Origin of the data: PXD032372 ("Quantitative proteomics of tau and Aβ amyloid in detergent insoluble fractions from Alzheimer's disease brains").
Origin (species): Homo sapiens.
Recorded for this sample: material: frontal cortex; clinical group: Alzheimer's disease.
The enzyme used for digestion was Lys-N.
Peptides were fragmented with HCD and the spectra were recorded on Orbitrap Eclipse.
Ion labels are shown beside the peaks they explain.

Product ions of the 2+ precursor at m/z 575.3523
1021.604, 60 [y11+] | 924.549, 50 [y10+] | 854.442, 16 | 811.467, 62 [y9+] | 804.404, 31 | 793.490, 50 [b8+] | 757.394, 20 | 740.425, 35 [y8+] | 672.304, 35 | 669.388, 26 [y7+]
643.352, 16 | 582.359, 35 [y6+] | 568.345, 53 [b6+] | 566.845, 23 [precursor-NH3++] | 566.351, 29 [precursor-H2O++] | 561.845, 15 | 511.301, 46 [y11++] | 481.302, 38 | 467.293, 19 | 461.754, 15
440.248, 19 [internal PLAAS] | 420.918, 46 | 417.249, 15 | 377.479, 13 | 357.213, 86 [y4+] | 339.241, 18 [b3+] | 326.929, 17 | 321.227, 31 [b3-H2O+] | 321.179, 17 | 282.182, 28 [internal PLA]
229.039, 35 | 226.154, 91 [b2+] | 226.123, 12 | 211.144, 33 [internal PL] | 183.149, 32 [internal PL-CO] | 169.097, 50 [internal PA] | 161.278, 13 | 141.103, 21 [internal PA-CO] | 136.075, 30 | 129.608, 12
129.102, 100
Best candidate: KPLAASPKPAGL
P(correct): 99%
Competing matches: nothing close
Modified residues: none; Chemical formula: C53H92N14O14; Monoisotopic mass: 1148.6917 Da; Matched intensity: 63%; Backbone bonds with an ion: 7 of 11; Source protein: Microtubule-associated protein 1B (MAP1B, P46821); Position in protein: 2266-2277; Organism: Homo sapiens; Neutral mass: 1148.690 Da; Stretches of unproven order: P7-K8, P9-L12